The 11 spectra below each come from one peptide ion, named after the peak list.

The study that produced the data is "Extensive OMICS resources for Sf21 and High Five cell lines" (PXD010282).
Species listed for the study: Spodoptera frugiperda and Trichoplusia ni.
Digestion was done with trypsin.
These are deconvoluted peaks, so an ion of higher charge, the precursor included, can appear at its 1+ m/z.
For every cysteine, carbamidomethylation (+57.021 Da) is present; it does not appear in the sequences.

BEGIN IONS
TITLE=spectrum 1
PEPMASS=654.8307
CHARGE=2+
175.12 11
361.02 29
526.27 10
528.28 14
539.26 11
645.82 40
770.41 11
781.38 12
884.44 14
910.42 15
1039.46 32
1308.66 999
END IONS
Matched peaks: 175.12: y1 +R, 539.26: y4 +NYS, 781.38: y6 +IE, 910.42: y7 +E, 1039.46: y8 +E, 528.28: b4, 770.41: b6 +IE, 884.44: b7 +N, 645.82: parent-H2O²⁺, 1308.66: parent
What it could be:
#1 LREEIENYSR 0.90
Calculated mass: 1307.6470 Da
Source protein: Serine hydroxymethyltransferase (LOC113491873, A0A7E5V9B9)

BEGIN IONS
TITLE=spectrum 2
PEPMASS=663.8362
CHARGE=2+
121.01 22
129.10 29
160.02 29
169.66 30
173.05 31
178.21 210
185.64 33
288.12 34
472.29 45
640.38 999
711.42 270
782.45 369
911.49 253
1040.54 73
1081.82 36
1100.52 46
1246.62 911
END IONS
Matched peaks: 472.29: y4, 640.38: y6 +PA, 711.42: y7 +A, 782.45: y8 +A, 911.49: y9 +E, 1040.54: y10 +E, 288.12: internal-GTE
What it could be:
#1 GAGTEEAAPAPSLR 0.90
Calculated mass: 1325.6575 Da
Source protein: Protein purity of essence (LOC113494523, A0A7E5VK81)

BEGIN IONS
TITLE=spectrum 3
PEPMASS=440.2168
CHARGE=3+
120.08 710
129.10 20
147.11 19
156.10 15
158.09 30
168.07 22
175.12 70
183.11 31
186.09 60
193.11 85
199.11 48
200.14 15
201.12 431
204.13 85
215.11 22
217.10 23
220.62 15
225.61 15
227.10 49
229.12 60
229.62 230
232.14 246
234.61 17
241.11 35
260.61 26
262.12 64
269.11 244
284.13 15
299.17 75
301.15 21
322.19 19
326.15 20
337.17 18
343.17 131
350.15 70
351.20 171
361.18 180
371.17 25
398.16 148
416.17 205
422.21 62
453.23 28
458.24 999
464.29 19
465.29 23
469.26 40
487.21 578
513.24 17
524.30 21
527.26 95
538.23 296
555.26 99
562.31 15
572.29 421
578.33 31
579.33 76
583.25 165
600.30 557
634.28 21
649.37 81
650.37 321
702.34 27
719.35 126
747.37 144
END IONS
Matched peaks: 175.12: y1 +R, 232.14: y2 +G, 361.18: y3 +E, 458.24: y4 +P, 229.62: y4²⁺, 719.35: y6 +FN, 269.11: b2 +HM, 416.17: b3 +F, 487.21: b4 +A, 600.30: b5 +L, 747.37: b6 +F, 158.09: y1-NH3, 215.11: y2-NH3, 343.17: y3-H2O, 220.62: y4-H2O²⁺, 555.26: y5-NH3, 398.16: b3-H2O, 241.11: a2, 199.11: internal-PE-CO, 227.10: internal-PE, 262.12: internal-FN, 350.15: internal-MFA, 120.08: immonium F
What it could be:
#1 HMFALFNPEGR 0.99
Calculated mass: 1317.6288 Da

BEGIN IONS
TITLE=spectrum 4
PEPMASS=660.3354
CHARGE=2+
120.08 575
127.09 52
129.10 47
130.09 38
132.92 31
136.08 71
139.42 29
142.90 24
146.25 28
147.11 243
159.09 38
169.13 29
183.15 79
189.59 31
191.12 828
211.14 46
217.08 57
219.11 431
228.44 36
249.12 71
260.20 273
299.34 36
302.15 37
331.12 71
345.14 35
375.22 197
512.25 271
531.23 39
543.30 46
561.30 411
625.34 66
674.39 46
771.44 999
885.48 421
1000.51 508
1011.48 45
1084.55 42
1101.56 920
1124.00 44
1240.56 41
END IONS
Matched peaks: 147.11: y1 +K, 260.20: y2 +L, 375.22: y3 +D, 561.30: y4 +W, 674.39: y5 +I, 771.44: y6 +P, 885.48: y7 +N, 1000.51: y8 +D, 1101.56: y9 +T, 219.11: b2 +AF, 129.10: y1-H2O, 130.09: y1-NH3, 543.30: y4-H2O, 302.15: b3-H2O, 191.12: a2, 183.15: internal-PI-CO, 211.14: internal-PI, 217.08: internal-TD, 249.12: internal-FT, 331.12: internal-TDN, 512.25: internal-PIWD, 625.34: internal-PIWDL, 120.08: immonium F, 159.09: immonium W
What it could be:
#1 AFTDNPIWDLK 0.99
Calculated mass: 1318.6558 Da

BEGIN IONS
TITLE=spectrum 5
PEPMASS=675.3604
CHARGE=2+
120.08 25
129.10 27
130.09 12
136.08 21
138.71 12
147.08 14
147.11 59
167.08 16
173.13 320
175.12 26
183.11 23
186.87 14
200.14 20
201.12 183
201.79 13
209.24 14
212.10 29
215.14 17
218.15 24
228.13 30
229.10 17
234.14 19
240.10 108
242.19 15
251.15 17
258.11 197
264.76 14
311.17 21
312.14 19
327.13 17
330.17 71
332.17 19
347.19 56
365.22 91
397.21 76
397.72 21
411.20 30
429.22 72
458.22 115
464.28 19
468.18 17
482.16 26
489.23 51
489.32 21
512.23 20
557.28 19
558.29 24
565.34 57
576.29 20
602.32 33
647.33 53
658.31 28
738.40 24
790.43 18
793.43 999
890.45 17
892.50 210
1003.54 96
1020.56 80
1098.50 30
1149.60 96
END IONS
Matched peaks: 147.11: y1 +K, 218.15: y2 +A, 365.22: y3 +F, 464.28: y4 +V, 565.34: y5 +T, 793.43: y7 +PM, 397.21: y7²⁺, 892.50: y8 +V, 1020.56: y9 +Q, 1149.60: y10 +E, 201.12: b2 +SL, 330.17: b3 +E, 458.22: b4 +Q, 129.10: y1-H2O, 130.09: y1-NH3, 200.14: y2-H2O, 1003.54: y9-NH3, 183.11: b2-H2O, 173.13: a2, 228.13: internal-QV, 229.10: internal-PM, 240.10: internal-EQ-H2O, 258.11: internal-EQ, 429.22: internal-VPMT, 647.33: internal-PMTVFA, 120.08: immonium F
What it could be:
#1 SLEQVPMTVFAK 0.99
Calculated mass: 1348.7061 Da
Source protein: Uroporphyrinogen decarboxylase (LOC113508348, A0A7E5X401)

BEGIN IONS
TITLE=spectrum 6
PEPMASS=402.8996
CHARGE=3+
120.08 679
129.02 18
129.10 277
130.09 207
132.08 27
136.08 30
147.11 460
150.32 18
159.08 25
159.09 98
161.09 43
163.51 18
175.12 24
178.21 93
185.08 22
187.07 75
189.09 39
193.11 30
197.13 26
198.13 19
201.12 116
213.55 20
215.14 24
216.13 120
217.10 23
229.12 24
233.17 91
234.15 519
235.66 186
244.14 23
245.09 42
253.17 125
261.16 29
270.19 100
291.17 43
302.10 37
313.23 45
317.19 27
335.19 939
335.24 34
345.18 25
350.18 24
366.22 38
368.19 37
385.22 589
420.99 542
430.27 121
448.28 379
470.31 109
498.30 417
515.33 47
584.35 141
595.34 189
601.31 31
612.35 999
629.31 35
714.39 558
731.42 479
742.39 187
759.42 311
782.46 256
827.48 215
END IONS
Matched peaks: 147.11: y1 +K, 234.15: y2 +S, 335.19: y3 +T, 448.28: y4 +L, 595.34: y5 +F, 270.19: b2 +LR, 385.22: b3 +D, 193.11: b3²⁺, 498.30: b4 +L, 612.35: b5 +N, 759.42: b6 +F, 129.10: y1-H2O, 130.09: y1-NH3, 216.13: y2-H2O, 317.19: y3-H2O, 430.27: y4-H2O, 253.17: b2-NH3, 368.19: b3-NH3, 742.39: b6-NH3, 470.31: a4, 584.35: a5, 731.42: a6, 161.09: internal-TS-CO, 189.09: internal-TS, 197.13: internal-LT-H2O, 201.12: internal-DL-CO, 215.14: internal-LT, 229.12: internal-DL, 233.17: internal-FL-CO, 261.16: internal-FL, 120.08: immonium F
What it could be:
#1 LRDLNFLTSK 0.99
Calculated mass: 1205.6768 Da
Source protein: Uncharacterized protein LOC113509031 (LOC113509031, A0A7E5X654)

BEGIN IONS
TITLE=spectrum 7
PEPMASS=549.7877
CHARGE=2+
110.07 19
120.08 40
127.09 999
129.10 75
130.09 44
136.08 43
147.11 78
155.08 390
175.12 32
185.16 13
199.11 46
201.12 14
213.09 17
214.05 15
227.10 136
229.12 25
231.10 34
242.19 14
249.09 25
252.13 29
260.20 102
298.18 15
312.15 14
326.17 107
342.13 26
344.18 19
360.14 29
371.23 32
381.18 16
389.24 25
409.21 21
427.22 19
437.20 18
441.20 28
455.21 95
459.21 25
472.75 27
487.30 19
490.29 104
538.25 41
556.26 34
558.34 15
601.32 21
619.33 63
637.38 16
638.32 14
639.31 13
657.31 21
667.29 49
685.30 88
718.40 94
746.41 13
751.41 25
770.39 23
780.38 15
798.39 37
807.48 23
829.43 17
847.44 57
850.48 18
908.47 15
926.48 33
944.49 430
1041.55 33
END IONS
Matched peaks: 147.11: y1 +K, 260.20: y2 +L, 389.24: y3 +E, 490.29: y4 +T, 619.33: y5 +E, 718.40: y6 +V, 847.44: y7 +E, 944.49: y8 +P, 472.75: y8²⁺, 1041.55: y9 +P, 155.08: b2 +GP, 252.13: b3 +P, 381.18: b4 +E, 129.10: y1-H2O, 130.09: y1-NH3, 242.19: y2-H2O, 371.23: y3-H2O, 601.32: y5-H2O, 829.43: y7-H2O, 926.48: y8-H2O, 127.09: a2, 199.11: internal-PE-CO, 201.12: internal-EV-CO, 213.09: internal-ET-H2O, 227.10: internal-PE, 229.12: internal-EV, 231.10: internal-ET, 326.17: internal-PEV, 342.13: internal-ETE-H2O, 344.18: internal-TEL, 360.14: internal-ETE, 455.21: internal-PEVE, 459.21: internal-EVET, 556.26: internal-PEVET, 685.30: internal-PEVETE
What it could be:
#1 GPPEVETELK 0.99
Calculated mass: 1097.5605 Da

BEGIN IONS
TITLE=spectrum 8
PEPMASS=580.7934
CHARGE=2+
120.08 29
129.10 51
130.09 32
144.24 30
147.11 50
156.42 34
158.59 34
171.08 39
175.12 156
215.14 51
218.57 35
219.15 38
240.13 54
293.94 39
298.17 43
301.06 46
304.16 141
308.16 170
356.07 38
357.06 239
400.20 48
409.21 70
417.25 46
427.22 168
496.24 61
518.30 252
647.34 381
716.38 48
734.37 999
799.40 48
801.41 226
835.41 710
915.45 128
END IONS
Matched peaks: 175.12: y1 +R, 304.16: y2 +E, 417.25: y3 +I, 518.30: y4 +T, 647.34: y5 +E, 734.37: y6 +S, 835.41: y7 +T, 427.22: b4, 308.16: b3-H2O, 409.21: b4-H2O, 496.24: b5-H2O, 298.17: a3, 215.14: internal-TI
What it could be:
#1 [-17.0265]-QTITSETIER 0.99
Calculated mass: 1159.5721 Da

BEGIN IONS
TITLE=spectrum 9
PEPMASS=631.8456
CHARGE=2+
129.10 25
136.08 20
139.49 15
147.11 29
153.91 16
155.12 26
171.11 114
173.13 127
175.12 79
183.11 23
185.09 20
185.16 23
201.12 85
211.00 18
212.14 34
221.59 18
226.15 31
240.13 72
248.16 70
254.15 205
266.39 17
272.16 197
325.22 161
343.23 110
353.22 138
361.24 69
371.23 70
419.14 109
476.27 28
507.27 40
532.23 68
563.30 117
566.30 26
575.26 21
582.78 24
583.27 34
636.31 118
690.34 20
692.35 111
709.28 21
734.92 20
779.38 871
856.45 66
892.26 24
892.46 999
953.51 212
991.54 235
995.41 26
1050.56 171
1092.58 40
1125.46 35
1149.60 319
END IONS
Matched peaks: 147.11: y1 +K, 248.16: y2 +T, 361.24: y3 +I, 476.27: y4 +D, 563.30: y5 +S, 692.35: y6 +E, 779.38: y7 +S, 892.46: y8 +I, 991.54: y9 +V, 1092.58: y10 +T, 1149.60: y11 +G, 171.11: b2 +IG, 272.16: b3 +T, 371.23: b4 +V, 129.10: y1-H2O, 343.23: y3-H2O, 566.30: y11-H2O²⁺, 254.15: b3-H2O, 353.22: b4-H2O, 173.13: internal-TV-CO, 183.11: internal-TV-H2O, 201.12: internal-TV, 419.14: internal-SESD
What it could be:
#1 IGTVISESDITK 0.99
Calculated mass: 1261.6765 Da
Source protein: Nesprin-1-like isoform X1 (LOC113497210, A0A7E5VVT2)

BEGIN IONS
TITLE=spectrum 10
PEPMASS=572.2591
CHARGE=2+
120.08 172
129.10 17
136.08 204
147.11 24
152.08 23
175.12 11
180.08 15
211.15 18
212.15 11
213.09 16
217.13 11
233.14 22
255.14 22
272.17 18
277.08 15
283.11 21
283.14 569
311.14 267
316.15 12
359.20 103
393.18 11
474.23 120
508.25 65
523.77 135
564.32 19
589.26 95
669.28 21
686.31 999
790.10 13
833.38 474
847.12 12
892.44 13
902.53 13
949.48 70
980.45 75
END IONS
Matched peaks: 175.12: y1 +R, 272.17: y2 +P, 359.20: y3 +S, 474.23: y4 +D, 589.26: y5 +D, 686.31: y6 +P, 833.38: y7 +F, 980.45: y8 +F, 311.14: b2 +YF, 255.14: y2-NH3, 669.28: y6-NH3, 283.14: a2, 213.09: internal-PD, 120.08: immonium F, 136.08: immonium Y
What it could be:
#1 YFFPDDSPR 0.99
Calculated mass: 1142.5033 Da
Source protein: Nicotinamide riboside kinase 2 (LOC113499192, A0A7E5W418)

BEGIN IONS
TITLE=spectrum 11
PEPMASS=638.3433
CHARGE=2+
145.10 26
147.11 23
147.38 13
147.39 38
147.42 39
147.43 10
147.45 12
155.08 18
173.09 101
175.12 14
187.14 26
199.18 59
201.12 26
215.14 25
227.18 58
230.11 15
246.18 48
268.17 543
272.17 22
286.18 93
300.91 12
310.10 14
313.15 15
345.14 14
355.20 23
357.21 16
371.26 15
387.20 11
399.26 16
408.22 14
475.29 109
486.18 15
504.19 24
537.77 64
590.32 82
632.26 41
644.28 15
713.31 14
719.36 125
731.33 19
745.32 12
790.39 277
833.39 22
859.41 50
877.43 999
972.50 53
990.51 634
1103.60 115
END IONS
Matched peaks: 147.11: y1 +K, 246.18: y2 +V, 475.29: y4 +TQ, 590.32: y5 +D, 719.36: y6 +E, 790.39: y7 +A, 877.43: y8 +S, 990.51: y9 +L, 1103.60: y10 +I, 173.09: b2 +AT, 286.18: b3 +I, 399.26: b4 +L, 357.21: y3-NH3, 859.41: y8-H2O, 972.50: y9-H2O, 155.08: b2-H2O, 268.17: b3-H2O, 145.10: a2, 371.26: a4, 187.14: internal-TI-CO, 199.18: internal-IL-CO, 201.12: internal-LS, 215.14: internal-TI, 227.18: internal-IL, 230.11: internal-TQ
What it could be:
#1 ATILSAEDTQVK 0.99
Calculated mass: 1274.6718 Da
Source protein: Maternal protein tudor-like isoform X1 (LOC113498000, A0A7E5VZE7)